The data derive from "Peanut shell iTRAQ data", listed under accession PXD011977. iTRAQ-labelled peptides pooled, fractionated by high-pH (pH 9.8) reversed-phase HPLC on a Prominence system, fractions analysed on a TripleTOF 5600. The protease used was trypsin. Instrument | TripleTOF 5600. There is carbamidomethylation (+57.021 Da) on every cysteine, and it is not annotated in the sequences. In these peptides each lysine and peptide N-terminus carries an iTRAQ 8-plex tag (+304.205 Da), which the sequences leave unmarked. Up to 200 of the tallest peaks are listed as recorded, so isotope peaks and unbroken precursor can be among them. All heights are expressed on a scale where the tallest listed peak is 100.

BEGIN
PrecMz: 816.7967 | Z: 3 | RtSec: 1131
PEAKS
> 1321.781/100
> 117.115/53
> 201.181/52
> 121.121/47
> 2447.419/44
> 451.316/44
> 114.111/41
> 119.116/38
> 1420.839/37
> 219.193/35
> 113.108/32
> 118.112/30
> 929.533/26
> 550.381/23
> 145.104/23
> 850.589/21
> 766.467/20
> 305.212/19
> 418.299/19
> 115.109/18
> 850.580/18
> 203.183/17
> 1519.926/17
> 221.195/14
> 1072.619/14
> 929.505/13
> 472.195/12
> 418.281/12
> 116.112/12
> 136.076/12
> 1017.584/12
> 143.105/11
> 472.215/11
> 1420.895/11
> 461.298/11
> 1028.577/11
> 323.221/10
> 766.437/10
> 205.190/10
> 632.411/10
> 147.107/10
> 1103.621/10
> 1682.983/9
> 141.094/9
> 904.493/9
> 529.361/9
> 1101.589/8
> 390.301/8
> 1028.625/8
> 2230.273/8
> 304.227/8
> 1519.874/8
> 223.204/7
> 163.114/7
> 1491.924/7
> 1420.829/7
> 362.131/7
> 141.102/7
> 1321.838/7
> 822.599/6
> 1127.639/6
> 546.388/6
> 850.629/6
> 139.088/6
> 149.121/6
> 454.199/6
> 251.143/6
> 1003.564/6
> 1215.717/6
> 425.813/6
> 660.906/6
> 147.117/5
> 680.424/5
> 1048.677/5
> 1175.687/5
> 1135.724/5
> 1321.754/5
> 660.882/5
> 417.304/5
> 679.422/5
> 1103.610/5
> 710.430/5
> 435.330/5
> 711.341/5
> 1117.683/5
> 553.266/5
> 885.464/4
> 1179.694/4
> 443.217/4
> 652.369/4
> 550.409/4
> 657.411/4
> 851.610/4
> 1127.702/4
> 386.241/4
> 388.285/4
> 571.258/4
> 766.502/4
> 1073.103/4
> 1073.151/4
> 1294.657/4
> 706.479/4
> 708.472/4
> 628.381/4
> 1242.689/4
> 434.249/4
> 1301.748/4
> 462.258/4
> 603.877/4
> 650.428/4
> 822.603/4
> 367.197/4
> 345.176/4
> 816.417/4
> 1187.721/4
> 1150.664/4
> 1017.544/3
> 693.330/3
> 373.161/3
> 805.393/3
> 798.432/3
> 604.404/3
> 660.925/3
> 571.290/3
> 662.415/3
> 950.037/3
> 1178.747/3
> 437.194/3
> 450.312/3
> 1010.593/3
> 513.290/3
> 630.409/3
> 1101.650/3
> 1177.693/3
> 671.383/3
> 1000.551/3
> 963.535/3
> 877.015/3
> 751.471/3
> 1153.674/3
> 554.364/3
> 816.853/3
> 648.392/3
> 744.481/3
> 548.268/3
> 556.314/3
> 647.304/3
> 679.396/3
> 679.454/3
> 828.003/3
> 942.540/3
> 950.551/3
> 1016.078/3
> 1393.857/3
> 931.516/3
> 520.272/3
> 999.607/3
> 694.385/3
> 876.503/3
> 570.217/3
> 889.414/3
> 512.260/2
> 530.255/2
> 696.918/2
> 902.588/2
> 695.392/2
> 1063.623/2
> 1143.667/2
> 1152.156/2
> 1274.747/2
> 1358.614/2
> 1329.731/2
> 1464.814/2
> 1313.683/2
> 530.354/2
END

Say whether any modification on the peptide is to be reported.
None.

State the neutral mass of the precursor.
Using (m/z − 1.00728) × 3, the mass is 2447.368 Da.

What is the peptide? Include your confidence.
LKPTSADVVYSEVK
Assignment confidence: firm, 99%

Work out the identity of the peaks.
451.32 (y1) | 550.38 (y2) | 679.42 (y3) | 766.47 (y4) | 929.53 (y5) | 1028.58 (y6) | 1127.64 (y7) | 1242.69 (y8) | 1313.68 (y9) | 1016.08 (y13++) | 418.30 (b1) | 850.59 (b2) | 425.81 (b2++) | 1048.68 (b4) | 1135.72 (b5) | 603.88 (b6++) | 1321.78 (b7) | 1420.84 (b8) | 1519.93 (b9) | 1682.98 (b10) | 950.04 (b12++) | 662.42 (y3-NH3) | 1010.59 (y6-H2O) | 417.30 (b2-NH3++) | 1117.68 (b5-H2O) | 652.37 (b7-H2O++) | 751.47 (b9-H2O++) | 876.50 (b11-H2O++) | 877.02 (b11-NH3++) | 390.30 (a1) | 822.60 (a2) | 1491.92 (a9) | 472.20 (internal PTSAD) | 136.08 (imm(Y)) | 305.21 (intact tag) | 113.11 (reporter ion) | 114.11 (reporter ion) | 115.11 (reporter ion) | 116.11 (reporter ion) | 117.12 (reporter ion) | 118.11 (reporter ion) | 119.12 (reporter ion) | 121.12 (reporter ion) | 950.55 (b12++ iso1)